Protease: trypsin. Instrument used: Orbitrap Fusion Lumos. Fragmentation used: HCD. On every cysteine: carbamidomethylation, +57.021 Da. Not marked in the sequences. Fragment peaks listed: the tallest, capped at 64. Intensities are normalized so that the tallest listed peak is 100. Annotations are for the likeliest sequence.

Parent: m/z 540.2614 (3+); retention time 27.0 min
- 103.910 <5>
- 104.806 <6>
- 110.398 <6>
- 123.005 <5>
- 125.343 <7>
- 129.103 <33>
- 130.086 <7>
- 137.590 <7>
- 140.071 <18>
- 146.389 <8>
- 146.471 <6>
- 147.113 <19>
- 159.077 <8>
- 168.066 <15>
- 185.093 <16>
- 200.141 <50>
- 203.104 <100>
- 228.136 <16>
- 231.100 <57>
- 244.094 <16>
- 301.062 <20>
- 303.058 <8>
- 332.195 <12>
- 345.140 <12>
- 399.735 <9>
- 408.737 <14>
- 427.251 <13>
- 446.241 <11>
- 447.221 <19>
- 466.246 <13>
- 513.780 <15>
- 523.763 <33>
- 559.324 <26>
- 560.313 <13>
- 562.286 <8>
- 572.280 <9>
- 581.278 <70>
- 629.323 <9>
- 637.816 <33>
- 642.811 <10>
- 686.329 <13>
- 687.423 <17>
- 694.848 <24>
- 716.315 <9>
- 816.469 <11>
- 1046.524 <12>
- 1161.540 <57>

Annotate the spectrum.
y1 +K = 147.113, y3 +NA = 332.195, y4 +N = 446.241, y5 +L = 559.324, y6 +K = 687.423, y7 +E = 816.469, y7²⁺ = 408.737, y8²⁺ +D = 466.246, y9 +D = 1046.524, y9²⁺ = 523.763, y10 +N(deam) = 1161.540, y10²⁺ = 581.278, y11²⁺ +L = 637.816, y12²⁺ +N = 694.848, b2 +TE = 231.100, b3 +N = 345.140, y1-H2O = 129.103, y1-NH3 = 130.086, y2-H2O = 200.141, y7-H2O²⁺ = 399.735, y10-H2O²⁺ = 572.280, y12-NH3²⁺ = 686.329, a2 = 203.104, int(NL) = 228.136, int(EN) = 244.094

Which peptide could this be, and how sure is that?
TENLN(deam)DDEKLNNAK, 99%